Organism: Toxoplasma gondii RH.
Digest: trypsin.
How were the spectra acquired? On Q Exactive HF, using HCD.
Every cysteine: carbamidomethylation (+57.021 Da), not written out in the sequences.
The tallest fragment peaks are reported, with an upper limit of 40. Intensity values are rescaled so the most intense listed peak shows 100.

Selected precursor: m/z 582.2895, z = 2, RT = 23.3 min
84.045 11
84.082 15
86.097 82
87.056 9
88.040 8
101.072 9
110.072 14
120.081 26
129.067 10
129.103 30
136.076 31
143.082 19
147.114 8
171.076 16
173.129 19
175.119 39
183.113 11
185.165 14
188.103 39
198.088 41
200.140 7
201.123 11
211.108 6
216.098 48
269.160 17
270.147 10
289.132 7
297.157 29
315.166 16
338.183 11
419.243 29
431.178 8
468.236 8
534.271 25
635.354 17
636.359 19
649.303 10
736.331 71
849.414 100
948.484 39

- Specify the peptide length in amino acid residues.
  Length: 10 residues.

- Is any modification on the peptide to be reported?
  No, there is none to report.

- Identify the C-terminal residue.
  R = arginine.

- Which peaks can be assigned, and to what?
  * 175.119 = y1
* 419.243 = y3
* 534.271 = y4
* 649.303 = y5
* 736.331 = y6
* 849.414 = y7
* 948.484 = y8
* 216.098 = b2
* 315.166 = b3
* 289.132 = y2-NH3
* 198.088 = b2-H2O
* 297.157 = b3-H2O
* 87.056 = a1
* 188.103 = a2
* 173.129 = int(TV-CO)
* 183.113 = int(TV-H2O)
* 201.123 = int(TV)
* 431.178 = int(ISDD)
* 86.097 = Imm-L/I
* 88.040 = Imm-D

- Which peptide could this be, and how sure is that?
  {"NTVISDDLMR": "99%"}

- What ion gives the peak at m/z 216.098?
  It is b2 at m/z 216.098: the first 2 residues (NT), charge 1+.

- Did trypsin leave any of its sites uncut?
  Missed sites: 0.